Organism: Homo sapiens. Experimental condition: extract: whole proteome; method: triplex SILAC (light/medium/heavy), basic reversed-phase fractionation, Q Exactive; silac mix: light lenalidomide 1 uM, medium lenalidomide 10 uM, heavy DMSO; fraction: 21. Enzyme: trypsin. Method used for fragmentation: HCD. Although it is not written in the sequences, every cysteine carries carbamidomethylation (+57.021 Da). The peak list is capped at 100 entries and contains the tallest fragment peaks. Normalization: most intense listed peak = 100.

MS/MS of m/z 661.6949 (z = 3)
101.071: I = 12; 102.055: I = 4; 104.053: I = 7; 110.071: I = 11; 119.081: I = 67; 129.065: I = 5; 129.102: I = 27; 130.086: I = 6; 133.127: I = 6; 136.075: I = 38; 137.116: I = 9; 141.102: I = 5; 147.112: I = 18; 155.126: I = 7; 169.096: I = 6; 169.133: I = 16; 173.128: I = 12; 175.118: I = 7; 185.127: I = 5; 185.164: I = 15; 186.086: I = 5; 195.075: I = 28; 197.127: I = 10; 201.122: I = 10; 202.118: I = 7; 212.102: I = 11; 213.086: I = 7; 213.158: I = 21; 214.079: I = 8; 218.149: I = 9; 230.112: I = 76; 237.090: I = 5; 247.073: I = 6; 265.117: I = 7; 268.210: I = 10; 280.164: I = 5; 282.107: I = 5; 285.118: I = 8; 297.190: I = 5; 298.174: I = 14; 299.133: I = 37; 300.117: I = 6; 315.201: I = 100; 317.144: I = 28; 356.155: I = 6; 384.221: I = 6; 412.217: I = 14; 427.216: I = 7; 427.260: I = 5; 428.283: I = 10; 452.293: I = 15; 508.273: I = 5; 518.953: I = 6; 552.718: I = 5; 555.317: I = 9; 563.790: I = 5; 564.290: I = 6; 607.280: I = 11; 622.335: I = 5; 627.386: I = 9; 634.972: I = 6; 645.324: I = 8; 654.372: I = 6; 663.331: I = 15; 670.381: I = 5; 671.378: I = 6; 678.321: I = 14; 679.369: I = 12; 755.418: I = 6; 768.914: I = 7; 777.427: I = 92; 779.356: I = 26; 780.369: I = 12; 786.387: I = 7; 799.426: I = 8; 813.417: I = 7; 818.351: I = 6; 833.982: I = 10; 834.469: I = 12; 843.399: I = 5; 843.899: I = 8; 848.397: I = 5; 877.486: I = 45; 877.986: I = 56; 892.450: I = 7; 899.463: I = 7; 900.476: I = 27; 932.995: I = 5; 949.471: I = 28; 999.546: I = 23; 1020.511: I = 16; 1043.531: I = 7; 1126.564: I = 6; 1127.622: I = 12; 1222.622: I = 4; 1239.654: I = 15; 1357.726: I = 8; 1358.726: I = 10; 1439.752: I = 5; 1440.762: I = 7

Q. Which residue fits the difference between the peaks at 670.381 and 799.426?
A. Gap: 129.045 | Match: glutamate (E) | Residue mass: 129.043

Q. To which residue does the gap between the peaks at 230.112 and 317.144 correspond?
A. A difference of 87.032 is observed; it matches serine (S), residue mass 87.032.

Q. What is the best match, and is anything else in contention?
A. TQSLPVTEKVTENQIPAK
P(correct): 99%

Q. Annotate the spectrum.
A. y3 at 315.20, y14++ at 777.43, b2 at 230.11, y16++ iso1 at 877.99, y16++ at 877.49, b3-H2O at 299.13, b3 at 317.14, y1-H2O at 129.10, y8 at 900.48, y9 at 999.55, y1 at 147.11, internal PV-CO at 169.13, y11-NH3 at 1239.65, b4-H2O at 412.22, y3-NH3 at 298.17, y12++ at 679.37, imm. Q at 101.07, b2-H2O at 212.10, internal PV at 197.13, y2-NH3 at 201.12, y4 at 428.28, y12 iso1 at 1358.73, y2 at 218.15, y10-H2O++ at 555.32, y12 at 1357.73, y7 at 799.43, internal PVTE at 427.22, y14-NH3++ at 768.91, b2-NH3 at 213.09, a2 at 202.12, internal PA at 169.10, y1-NH3 at 130.09, b3-NH3 at 300.12, y3-H2O at 297.19, y6 at 670.38, internal PA-CO at 141.10, y17-NH3++ at 933.00, imm. E at 102.06